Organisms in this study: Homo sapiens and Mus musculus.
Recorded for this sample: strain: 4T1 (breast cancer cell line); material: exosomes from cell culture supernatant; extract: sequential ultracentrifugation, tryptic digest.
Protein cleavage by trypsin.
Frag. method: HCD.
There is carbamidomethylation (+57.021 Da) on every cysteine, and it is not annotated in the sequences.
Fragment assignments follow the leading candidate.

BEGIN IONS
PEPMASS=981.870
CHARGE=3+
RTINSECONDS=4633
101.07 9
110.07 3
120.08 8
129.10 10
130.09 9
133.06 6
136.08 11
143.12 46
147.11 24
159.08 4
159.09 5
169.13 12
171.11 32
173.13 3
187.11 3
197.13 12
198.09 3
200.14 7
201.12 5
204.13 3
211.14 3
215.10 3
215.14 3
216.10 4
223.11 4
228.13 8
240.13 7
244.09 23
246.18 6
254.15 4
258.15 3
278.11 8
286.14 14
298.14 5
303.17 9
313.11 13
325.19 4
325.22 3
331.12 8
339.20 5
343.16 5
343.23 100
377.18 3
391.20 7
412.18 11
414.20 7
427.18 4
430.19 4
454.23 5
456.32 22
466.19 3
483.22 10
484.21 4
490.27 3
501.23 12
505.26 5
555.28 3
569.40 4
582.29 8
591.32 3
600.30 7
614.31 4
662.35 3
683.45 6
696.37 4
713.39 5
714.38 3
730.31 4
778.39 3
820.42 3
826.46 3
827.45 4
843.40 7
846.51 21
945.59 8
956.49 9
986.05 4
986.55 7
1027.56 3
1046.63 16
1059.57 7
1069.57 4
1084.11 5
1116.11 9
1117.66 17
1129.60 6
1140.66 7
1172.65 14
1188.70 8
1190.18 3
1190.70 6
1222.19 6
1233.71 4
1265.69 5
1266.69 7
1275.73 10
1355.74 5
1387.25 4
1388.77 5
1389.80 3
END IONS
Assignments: 147.11 y_1, 246.18 y_2, 343.23 y_3, 456.32 y_4, 569.40 y_5, 683.45 y_6, 846.51 y_7, 945.59 y_8, 1046.63 y_9, 1117.66 y_10, 1188.70 y_11, 1275.73 y_12, 986.05 y_18++, 1059.57 y_19++, 1116.11 y_20++, 1172.65 y_21++, 1222.19 y_22++, 1265.69 y_23++, 1387.25 y_25++, 171.11 b_2, 286.14 b_3, 414.20 b_4, 501.23 b_5, 600.30 b_6, 713.39 b_7, 826.46 b_8, 1129.60 b_10, 778.39 b_14++, 129.10 y_1-H2O, 130.09 y_1-NH3, 325.22 y_3-H2O, 1084.11 y_20-CH4SO++, 1140.66 y_21-CH4SO++, 1190.18 y_22-CH4SO++, 1233.71 y_23-CH4SO++, 483.22 b_5-H2O, 582.29 b_6-H2O, 143.12 a_2, 258.15 a_3, 159.08 internal SA, 169.13 internal PV-CO, 173.13 internal LS-CO, 187.11 internal SV, 197.13 internal PV, 198.09 internal QS-H2O, 200.14 internal NL-CO, 201.12 internal LS, 211.14 internal LP, 215.10 internal VD, 216.10 internal QS, 228.13 internal NL, 244.09 internal DQ, 278.11 internal YN, 298.14 internal PEA, 313.11 internal DQS-H2O, 331.12 internal DQS, 343.16 internal VDQ, 377.18 internal VYN, 391.20 internal YNL, 427.18 internal PEAE, 430.19 internal VDQS, 490.27 internal VYNL, 101.07 Q immonium, 136.08 Y immonium, 986.55 y_18++ 13C
Interpretation: AVDQSVLLM[Oxidation]RPEAELSAATVYNLLPVK [very strong]
Chemical formula: C131H219N33O41S
Matched intensity: 80%
From protein: Alpha-2-macroglobulin (A2M, Q7SIH1)
Protein's organism: Bos taurus
Precursor neutral mass: 2942.588 Da
Residues whose order the peaks leave open: A1-V2, P11-E14